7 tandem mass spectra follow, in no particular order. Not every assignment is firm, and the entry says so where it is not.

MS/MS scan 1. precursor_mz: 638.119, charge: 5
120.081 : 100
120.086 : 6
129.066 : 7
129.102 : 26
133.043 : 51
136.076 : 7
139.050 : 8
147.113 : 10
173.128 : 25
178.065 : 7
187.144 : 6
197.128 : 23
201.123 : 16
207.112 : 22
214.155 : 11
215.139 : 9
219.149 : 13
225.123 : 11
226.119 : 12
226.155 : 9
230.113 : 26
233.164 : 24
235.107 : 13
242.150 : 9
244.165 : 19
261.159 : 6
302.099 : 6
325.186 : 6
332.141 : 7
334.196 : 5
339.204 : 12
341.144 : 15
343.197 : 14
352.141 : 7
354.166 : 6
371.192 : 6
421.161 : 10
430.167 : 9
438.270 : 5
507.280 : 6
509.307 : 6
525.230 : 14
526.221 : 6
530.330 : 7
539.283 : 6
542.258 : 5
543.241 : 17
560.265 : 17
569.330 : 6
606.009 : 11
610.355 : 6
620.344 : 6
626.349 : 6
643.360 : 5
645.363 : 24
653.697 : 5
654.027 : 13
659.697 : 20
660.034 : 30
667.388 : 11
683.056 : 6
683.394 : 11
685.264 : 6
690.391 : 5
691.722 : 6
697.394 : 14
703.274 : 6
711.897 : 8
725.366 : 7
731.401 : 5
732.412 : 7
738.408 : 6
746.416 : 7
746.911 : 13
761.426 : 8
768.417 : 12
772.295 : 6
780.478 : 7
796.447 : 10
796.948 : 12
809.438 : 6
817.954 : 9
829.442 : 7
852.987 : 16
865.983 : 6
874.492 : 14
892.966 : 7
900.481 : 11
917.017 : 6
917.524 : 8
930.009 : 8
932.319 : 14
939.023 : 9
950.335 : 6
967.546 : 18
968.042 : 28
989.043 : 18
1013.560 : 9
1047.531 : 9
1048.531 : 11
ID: QLEGDC[Carbamidomethyl]C[Carbamidomethyl]SFITQLVNHFWK[Carbamyl]LHASKPK
Reliability: 0.85
PTMs: carbamidomethylation on C6, carbamidomethylation on C7 and carbamylation on K19
Neutral mass: 3185.559 Da
Interpreted peaks:
120.081 immonium F
129.102 y1-H2O
133.043 immonium C(cam)
147.113 y1
214.155 a2
225.123 b2-NH3
226.155 y2-H2O
242.150 b2
244.165 y2
302.099 internal EGD
334.196 y6²⁺
343.197 a3
354.166 b3-NH3
371.192 b3
525.230 b5-H2O
530.330 y5
543.241 b5
569.330 y9²⁺
659.697 y16³⁺
660.034 y16³⁺ isotope
667.388 y6
685.264 b6-H2O
697.394 y17³⁺
703.274 b6
746.416 y18³⁺
768.417 y12²⁺
780.478 y7
809.438 y13-NH3²⁺
817.954 y13²⁺
865.983 y14-NH3²⁺
874.492 y14²⁺
930.009 y15-NH3²⁺
932.319 b8-H2O
950.335 b8
989.043 y16²⁺

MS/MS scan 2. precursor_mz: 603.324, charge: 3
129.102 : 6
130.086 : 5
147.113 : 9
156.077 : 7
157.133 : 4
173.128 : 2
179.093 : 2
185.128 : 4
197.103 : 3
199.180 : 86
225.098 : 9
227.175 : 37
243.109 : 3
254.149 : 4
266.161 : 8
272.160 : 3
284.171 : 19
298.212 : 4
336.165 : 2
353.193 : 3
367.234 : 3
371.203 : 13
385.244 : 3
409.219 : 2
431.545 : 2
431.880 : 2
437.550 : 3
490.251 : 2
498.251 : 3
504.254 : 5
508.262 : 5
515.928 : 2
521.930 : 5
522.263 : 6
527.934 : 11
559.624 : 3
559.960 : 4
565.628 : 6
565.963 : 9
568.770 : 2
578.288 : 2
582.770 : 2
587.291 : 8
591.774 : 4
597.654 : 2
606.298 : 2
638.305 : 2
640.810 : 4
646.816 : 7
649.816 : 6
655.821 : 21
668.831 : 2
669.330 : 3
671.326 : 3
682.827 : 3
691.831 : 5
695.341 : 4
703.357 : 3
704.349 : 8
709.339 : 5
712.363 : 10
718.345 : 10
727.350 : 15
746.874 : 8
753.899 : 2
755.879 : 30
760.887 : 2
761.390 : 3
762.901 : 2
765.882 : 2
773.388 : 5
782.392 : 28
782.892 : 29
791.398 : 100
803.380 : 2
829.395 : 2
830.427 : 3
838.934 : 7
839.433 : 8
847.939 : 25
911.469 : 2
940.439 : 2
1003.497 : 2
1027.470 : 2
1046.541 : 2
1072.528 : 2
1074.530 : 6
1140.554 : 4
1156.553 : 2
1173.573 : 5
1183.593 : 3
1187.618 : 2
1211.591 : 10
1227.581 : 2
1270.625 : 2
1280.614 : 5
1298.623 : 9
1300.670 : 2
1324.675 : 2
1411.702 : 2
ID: LLASLHTSRSAYHSHK
Reliability: 0.99
PTMs: none
Neutral mass: 1806.950 Da
Interpreted peaks:
129.102 y1-H2O
130.086 y1-NH3
147.113 y1
157.133 internal LA-CO
185.128 internal LA
197.103 internal HS-CO
199.180 a2
225.098 internal HS
227.175 b2
254.149 internal LAS-H2O
266.161 y2-H2O
272.160 internal LAS
284.171 y2
298.212 b3
336.165 y5²⁺
353.193 y3-H2O
367.234 b4-H2O
371.203 y3
385.244 b4
409.219 internal ASLH
490.251 y4-H2O
504.254 y13³⁺
508.262 y4
527.934 y14³⁺
565.628 y15³⁺
565.963 y15³⁺ isotope
578.288 y10-H2O²⁺
587.291 y10²⁺
646.816 y11-H2O²⁺
655.821 y11²⁺
671.326 y5
703.357 y12-H2O²⁺
712.363 y12²⁺
746.874 y13-H2O²⁺
753.899 b14-H2O²⁺
755.879 y13²⁺
762.901 b14²⁺
782.392 y14-H2O²⁺
782.892 y14-H2O²⁺ isotope
791.398 y14²⁺
829.395 y7
838.934 y15-H2O²⁺
839.433 y15-NH3²⁺
847.939 y15²⁺
1072.528 y9
1156.553 y10-NH3
1173.573 y10

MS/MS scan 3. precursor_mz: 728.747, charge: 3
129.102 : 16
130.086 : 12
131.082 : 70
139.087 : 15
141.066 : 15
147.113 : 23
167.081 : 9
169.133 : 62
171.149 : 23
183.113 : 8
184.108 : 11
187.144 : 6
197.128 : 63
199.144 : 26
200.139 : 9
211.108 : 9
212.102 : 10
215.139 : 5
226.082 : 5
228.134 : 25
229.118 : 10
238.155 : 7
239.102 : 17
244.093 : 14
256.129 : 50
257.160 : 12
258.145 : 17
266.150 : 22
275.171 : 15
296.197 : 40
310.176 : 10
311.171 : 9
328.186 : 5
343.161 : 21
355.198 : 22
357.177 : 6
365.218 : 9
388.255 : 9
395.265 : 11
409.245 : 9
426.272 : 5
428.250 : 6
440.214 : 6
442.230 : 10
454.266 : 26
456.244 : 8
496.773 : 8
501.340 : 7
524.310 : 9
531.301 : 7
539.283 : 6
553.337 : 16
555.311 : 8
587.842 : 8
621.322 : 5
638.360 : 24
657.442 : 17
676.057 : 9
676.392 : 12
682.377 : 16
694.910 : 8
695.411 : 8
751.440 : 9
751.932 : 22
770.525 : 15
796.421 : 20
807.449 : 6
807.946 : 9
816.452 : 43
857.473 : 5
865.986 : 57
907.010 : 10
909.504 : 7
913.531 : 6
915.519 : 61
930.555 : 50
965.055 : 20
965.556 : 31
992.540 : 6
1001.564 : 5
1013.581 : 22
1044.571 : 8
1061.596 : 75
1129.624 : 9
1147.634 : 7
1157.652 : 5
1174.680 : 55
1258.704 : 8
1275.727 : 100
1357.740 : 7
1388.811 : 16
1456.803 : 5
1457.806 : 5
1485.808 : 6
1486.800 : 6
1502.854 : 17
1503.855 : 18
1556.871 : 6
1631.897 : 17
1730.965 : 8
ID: [Carbamidomethyl]-TPVVVENITLMC[Carbamidomethyl]LRILQK
Reliability: 0.30
Neutral mass: 2183.219 Da
Interpreted peaks:
129.102 y1-H2O
130.086 y1-NH3
131.082 a1
147.113 y1
169.133 internal PV-CO
171.149 internal VV-CO
187.144 internal IT-CO
197.128 internal PV
199.144 internal VV
211.108 internal VE-H2O
215.139 internal IT
226.082 internal EN-H2O
228.134 a2
229.118 internal VE
244.093 internal EN
256.129 b2
257.160 y2-H2O
258.145 y2-NH3
275.171 y2
296.197 internal PVV
310.176 internal VVE-H2O
328.186 internal VVE
343.161 internal VEN
355.198 b3
357.177 internal ENI
388.255 y3
395.265 internal PVVV
426.272 a4
442.230 internal VVEN
454.266 b4
456.244 internal VENI
501.340 y4
524.310 internal PVVVE
531.301 y8²⁺
553.337 b5
587.842 y9²⁺
657.442 y5
676.057 y17³⁺
676.392 y17³⁺ isotope
682.377 b6
694.910 y11²⁺
695.411 y11²⁺ isotope
751.932 y12²⁺
770.525 y6
796.421 b7
807.449 y13-H2O²⁺
807.946 y13-NH3²⁺
816.452 y13²⁺
857.473 y14-NH3²⁺
865.986 y14²⁺
907.010 y15-NH3²⁺
909.504 b8
913.531 y7-NH3
915.519 y15²⁺
930.555 y7
965.055 y16²⁺
965.556 y16²⁺ isotope
992.540 b9-H2O
1013.581 y17²⁺
1044.571 y8-NH3
1061.596 y8
1157.652 y9-NH3
1174.680 y9
1258.704 y10-NH3
1275.727 y10
1388.811 y11
1502.854 y12
1503.855 y12 isotope
1631.897 y13
1730.965 y14

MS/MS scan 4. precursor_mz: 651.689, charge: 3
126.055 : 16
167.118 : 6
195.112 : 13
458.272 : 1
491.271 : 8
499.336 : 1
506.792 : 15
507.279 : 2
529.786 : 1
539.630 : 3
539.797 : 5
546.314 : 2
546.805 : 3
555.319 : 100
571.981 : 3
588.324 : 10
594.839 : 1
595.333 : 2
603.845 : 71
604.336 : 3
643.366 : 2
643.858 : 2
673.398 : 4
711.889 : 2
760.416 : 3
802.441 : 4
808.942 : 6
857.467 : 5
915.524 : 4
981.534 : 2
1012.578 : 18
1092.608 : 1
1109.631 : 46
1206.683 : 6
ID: unknown
Neutral mass: 1952.045 Da

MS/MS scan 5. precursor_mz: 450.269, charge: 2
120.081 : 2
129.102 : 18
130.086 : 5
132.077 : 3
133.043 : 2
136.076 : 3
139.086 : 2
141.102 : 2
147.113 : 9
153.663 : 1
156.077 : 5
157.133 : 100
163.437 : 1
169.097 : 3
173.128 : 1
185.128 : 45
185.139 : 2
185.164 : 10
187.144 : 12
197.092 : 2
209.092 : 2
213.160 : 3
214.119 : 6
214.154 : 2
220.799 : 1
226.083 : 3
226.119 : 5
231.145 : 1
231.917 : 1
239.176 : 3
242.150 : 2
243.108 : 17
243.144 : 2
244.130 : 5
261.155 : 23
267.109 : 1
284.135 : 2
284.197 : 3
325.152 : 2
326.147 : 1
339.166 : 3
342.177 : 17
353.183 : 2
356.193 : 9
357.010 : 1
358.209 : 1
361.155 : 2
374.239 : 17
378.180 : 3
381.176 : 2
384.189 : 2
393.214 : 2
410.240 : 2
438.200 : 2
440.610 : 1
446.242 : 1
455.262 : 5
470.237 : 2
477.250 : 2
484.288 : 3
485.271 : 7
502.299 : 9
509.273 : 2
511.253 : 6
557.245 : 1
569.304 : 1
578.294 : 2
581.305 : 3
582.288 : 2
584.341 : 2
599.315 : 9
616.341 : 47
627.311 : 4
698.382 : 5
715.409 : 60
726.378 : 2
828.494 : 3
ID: ALVNQLNK
Reliability: 0.99
PTMs: none
Neutral mass: 898.523 Da
Interpreted peaks:
129.102 y1-H2O
130.086 y1-NH3
147.113 y1
157.133 a2
185.128 b2
185.164 internal LV-CO
213.160 internal LV
214.119 internal VN
214.154 internal QL-CO
242.150 internal QL
243.108 internal NQ
243.144 y2-H2O
244.130 y2-NH3
261.155 y2
284.197 b3
342.177 internal VNQ
356.193 internal NQL
358.209 y6²⁺
374.239 y3
455.262 internal LVNQ
470.237 internal NQLN
484.288 y4-H2O
485.271 y4-NH3
502.299 y4
509.273 b5-NH3
599.315 y5-NH3
616.341 y5
698.382 y6-NH3
715.409 y6
828.494 y7

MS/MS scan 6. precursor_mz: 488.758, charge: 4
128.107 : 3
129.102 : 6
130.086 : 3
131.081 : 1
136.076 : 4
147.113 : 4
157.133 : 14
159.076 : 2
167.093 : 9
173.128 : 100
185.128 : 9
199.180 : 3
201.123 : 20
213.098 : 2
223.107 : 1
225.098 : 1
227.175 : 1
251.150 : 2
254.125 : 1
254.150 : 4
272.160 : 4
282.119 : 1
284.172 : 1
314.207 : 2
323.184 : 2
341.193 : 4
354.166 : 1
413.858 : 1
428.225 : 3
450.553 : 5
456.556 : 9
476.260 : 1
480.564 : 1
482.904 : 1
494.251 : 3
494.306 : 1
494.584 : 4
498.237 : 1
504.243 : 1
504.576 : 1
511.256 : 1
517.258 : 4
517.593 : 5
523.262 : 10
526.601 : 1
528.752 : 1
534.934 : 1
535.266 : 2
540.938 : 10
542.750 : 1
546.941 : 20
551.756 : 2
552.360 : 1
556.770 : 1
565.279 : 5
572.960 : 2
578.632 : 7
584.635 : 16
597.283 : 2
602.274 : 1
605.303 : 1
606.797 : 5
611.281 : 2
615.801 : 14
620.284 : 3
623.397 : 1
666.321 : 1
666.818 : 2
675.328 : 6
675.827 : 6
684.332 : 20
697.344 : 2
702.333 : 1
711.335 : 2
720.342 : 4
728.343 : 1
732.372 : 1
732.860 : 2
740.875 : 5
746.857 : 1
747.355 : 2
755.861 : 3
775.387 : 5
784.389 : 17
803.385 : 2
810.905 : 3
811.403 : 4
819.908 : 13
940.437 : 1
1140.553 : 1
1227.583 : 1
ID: SLLASLHTSRSAYHSH[Carbamidomethyl]K
Reliability: 0.70
Neutral mass: 1951.003 Da
Interpreted peaks:
129.102 y1-H2O
130.086 y1-NH3
131.081 internal AS-CO
136.076 immonium Y
147.113 y1
157.133 internal LA-CO
159.076 internal AS
173.128 a2
185.128 internal LA
199.180 internal LL-CO
201.123 b2
225.098 internal HS
227.175 internal LL
251.150 internal LH
254.125 internal SH[Carbamidomethyl]-CO
254.150 internal LAS-H2O
272.160 internal LAS
282.119 internal SH[Carbamidomethyl]
314.207 b3
323.184 y2-H2O
341.193 y2
428.225 y3
456.556 y11³⁺
494.251 y12³⁺
494.584 y12³⁺ isotope
523.262 y13³⁺
546.941 y14³⁺
556.770 y9-NH3²⁺
565.279 y4
584.635 y15³⁺
606.797 y10-H2O²⁺
615.801 y10²⁺
675.328 y11-H2O²⁺
675.827 y11-H2O²⁺ isotope
684.332 y11²⁺
728.343 y5
740.875 y12²⁺
775.387 y13-H2O²⁺
784.389 y13²⁺
810.905 y14-H2O²⁺
811.403 y14-H2O²⁺ isotope
819.908 y14²⁺

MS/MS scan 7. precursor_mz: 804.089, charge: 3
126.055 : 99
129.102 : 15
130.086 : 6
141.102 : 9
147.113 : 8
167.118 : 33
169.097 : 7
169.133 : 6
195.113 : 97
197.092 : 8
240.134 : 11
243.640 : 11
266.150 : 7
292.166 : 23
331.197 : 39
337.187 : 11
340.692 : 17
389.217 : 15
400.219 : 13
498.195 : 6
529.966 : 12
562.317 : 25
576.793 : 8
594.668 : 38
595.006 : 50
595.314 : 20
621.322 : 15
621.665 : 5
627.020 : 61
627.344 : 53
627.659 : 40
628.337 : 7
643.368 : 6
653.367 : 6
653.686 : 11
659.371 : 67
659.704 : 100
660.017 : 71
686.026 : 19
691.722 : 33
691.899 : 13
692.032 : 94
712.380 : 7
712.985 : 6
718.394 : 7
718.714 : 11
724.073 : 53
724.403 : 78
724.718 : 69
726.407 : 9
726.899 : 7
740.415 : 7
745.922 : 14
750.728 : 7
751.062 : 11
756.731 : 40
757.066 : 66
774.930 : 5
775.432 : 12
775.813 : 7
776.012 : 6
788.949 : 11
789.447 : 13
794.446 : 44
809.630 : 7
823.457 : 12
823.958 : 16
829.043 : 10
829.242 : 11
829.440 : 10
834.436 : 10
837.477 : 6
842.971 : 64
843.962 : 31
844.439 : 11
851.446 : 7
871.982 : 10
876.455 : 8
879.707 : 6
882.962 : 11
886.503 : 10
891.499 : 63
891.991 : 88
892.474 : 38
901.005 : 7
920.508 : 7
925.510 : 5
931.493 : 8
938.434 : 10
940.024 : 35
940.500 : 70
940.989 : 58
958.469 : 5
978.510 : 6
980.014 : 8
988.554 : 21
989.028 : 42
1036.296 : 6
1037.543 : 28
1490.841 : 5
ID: AAPPPPPPPPPLESSPRVKS[Phospho]PSK
Reliability: 0.98
PTMs: phosphorylation on S20
Neutral mass: 2409.245 Da
Interpreted peaks:
129.102 y1-H2O
130.086 y1-NH3
147.113 y1
240.134 b3
266.150 internal APP
292.166 internal PPP
331.197 y3
337.187 b4
389.217 internal PPPP
400.219 y4-H3PO4
498.195 y4
576.793 y10²⁺
621.322 internal PPPLES
745.922 y14-H3PO4²⁺
756.731 y21³⁺
757.066 y21³⁺ isotope
794.446 y15-H3PO4²⁺
842.971 y16-H3PO4²⁺
882.962 y16-H2O²⁺
891.499 y17-H3PO4²⁺
931.493 y17-H2O²⁺
940.024 y18-H3PO4²⁺
940.500 y17²⁺
978.510 y8
980.014 y18-H2O²⁺
988.554 y19-H3PO4²⁺
989.028 y18²⁺
1037.543 y19²⁺
1490.841 y14-H3PO4

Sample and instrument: Peptides were produced with trypsin as the protease. Data were collected with HCD fragmentation on Orbitrap Exploris 480.